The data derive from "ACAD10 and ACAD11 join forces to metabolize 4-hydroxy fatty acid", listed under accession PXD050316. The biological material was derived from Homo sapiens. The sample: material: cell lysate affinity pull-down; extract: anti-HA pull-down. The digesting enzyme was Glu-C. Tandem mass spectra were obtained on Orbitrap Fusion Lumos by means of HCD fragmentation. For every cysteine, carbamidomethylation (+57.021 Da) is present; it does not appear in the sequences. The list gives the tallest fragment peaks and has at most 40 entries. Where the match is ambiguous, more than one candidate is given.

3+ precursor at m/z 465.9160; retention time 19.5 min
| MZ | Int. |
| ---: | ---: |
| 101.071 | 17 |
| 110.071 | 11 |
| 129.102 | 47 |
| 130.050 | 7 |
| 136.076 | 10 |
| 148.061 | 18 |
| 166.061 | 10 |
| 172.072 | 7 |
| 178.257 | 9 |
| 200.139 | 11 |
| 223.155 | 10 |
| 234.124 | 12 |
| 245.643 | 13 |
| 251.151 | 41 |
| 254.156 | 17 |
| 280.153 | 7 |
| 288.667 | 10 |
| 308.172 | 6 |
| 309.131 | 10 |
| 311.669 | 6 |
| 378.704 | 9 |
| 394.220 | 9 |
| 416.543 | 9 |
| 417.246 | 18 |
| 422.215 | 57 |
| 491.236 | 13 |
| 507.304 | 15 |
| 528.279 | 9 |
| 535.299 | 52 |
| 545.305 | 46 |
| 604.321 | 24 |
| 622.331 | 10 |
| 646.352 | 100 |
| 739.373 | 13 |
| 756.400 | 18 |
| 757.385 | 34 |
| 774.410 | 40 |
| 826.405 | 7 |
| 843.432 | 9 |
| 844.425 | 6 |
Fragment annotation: 148.06 y1 +E | 417.25 y3 +RL | 545.31 y4 +Q | 646.35 y5 +T | 774.41 y6 +Q | 251.15 b2 +LH | 308.17 b3 +G | 422.22 b4 +N | 535.30 b5 +L | 622.33 b6 +S | 311.67 b6^2 | 130.05 y1-18 | 528.28 y4-17 | 756.40 y6-18 | 757.39 y6-17 | 378.70 y6-18^2 | 843.43 y7-18 | 844.43 y7-17 | 604.32 b6-18 | 223.16 a2 | 394.22 a4 | 507.30 a5 | 172.07 GN internal | 309.13 HGN internal | 101.07 imm. Q | 110.07 imm. H
Candidate: LHGNLSQTQRLE
P(correct): 0.99
Other contenders: none found
Molecular formula: C58H98N20O20; Monoisotopic mass: 1394.7266 Da; Species: Homo sapiens; Stretches of unproven order: L1-H2, R10-L11